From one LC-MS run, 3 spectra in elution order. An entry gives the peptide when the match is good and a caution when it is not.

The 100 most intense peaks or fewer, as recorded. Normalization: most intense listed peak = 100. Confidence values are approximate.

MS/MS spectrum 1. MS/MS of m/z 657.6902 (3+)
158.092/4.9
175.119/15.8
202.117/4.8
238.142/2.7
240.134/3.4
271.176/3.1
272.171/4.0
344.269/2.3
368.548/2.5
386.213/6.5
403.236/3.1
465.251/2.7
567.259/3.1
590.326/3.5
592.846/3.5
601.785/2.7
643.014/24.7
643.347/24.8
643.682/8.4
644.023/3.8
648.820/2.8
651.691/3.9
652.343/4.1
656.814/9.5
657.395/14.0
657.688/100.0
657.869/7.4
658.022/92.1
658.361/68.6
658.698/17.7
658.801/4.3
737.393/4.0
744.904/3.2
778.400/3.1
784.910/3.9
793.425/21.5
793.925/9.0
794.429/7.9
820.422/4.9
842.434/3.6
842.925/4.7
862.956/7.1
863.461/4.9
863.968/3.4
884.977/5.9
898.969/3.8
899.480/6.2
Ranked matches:
1. [+57.0215]-TARPPLREQQFNSTIR (less likely)
Explained peaks: 158.092 -> y1-NH3 | 175.119 -> y1 | 202.117 -> a2 | 271.176 -> y2-NH3 | 386.213 -> b3 | 465.251 -> b4-H2O | 590.326 -> y5 | 651.691 -> parent-H2O^3 | 657.688 -> parent^3 | 658.022 -> parent^3 iso1 | 658.361 -> parent^3 iso2 | 658.698 -> parent^3 iso3 | 737.393 -> y6 | 744.904 -> y12^2 | 784.910 -> y13-NH3^2 | 793.425 -> y13^2 | 793.925 -> y13^2 iso1 | 794.429 -> y13^2 iso2 | 842.434 -> b14^2 | 862.956 -> y14-NH3^2 | 863.461 -> y14-NH3^2 iso1 | 863.968 -> y14-NH3^2 iso2 | 898.969 -> b15^2

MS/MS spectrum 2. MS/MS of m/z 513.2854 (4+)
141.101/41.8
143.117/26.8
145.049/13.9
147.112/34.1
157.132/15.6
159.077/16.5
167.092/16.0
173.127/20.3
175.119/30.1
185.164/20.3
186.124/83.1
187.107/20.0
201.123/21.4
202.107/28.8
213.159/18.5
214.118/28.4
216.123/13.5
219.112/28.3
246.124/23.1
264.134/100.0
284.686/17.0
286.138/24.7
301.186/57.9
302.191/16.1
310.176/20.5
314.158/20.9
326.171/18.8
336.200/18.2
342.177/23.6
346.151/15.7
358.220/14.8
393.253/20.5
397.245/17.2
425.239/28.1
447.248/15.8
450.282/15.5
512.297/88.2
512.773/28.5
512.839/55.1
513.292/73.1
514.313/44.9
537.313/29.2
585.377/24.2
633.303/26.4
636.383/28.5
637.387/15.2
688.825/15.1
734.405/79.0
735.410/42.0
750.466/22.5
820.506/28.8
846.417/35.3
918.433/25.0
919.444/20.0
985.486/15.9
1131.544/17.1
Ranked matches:
1. [+57.0215]-GVDRTPYLGDVAIVVHPGK (more likely than not)
Explained peaks: 147.112 -> y1 | 186.124 -> a2 | 187.107 -> y2-NH3 | 214.118 -> b2 | 286.138 -> int(LGD) | 301.186 -> y3 | 302.191 -> y3 iso1 | 336.200 -> int(VVH) | 342.177 -> b6^2 | 537.313 -> y5 | 636.383 -> y6 | 637.387 -> y6 iso1 | 820.506 -> y8 | 846.417 -> b7 | 1131.544 -> b10

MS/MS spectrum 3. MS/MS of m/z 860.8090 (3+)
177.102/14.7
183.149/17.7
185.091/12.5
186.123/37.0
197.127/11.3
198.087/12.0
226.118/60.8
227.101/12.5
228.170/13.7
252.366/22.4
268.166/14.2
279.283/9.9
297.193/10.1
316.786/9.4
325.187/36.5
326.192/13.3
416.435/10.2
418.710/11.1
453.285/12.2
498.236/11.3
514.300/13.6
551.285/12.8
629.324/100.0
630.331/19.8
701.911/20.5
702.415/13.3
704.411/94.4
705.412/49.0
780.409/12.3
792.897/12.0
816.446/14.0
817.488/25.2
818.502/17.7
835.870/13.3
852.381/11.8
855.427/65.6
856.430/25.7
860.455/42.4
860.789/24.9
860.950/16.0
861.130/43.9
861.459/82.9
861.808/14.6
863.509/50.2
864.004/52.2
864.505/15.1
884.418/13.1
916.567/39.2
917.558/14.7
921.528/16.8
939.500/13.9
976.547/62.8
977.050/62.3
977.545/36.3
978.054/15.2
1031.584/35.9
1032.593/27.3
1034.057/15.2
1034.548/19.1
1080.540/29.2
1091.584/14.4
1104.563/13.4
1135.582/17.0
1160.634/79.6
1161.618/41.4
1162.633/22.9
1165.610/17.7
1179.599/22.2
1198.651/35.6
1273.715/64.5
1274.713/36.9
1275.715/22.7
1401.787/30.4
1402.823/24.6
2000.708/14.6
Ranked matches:
1. K[+57.0215]GSALDPEPQVKLEDVLPLAFTR (about even)
2. [+57.0215]-KGSALDPEPQVKLEDVLPLAFTR (less likely)
Explained peaks for the leading candidate: 226.118 -> b2-NH3 | 227.101 -> int(PE) | 228.170 -> int(VK) | 325.187 -> int(PQV) | 326.192 -> int(PQV) iso1 | 453.285 -> int(PQVK) | 514.300 -> b5 | 551.285 -> int(PEPQV) | 629.324 -> b6 | 630.331 -> b6 iso1 | 704.411 -> y6 | 705.412 -> y6 iso1 | 817.488 -> y7 | 855.427 -> b8 | 856.430 -> b8 iso1 | 863.509 -> y15^2 | 864.004 -> y15^2 iso1 | 864.505 -> y15^2 iso2 | 916.567 -> y8 | 976.547 -> y17^2 | 977.050 -> y17^2 iso1 | 977.545 -> y17^2 iso2 | 978.054 -> y17^2 iso3 | 1031.584 -> y9 | 1032.593 -> y9 iso1 | 1034.057 -> y18^2 | 1080.540 -> b10 | 1160.634 -> y10 | 1179.599 -> b11 | 1273.715 -> y11 | 1274.713 -> y11 iso1 | 1275.715 -> y11 iso2 | 1401.787 -> y12

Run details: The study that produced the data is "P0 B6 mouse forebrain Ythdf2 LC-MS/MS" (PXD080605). The material is from Mus musculus. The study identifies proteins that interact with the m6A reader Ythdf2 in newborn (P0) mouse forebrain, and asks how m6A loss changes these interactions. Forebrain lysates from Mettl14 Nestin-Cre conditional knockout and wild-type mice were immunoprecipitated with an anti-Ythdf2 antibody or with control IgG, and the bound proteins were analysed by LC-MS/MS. Experimental condition: strain: C57BL/6; material: forebrain; time: postnatal day 0; genotype: Mettl14 conditional knockout (Nestin-Cre); treatment: Ythdf2 antibody pull-down; extract: co-immunoprecipitation, in-gel digest. The proteins had been digested by trypsin. Instrument and fragmentation method: Q Exactive Plus, HCD.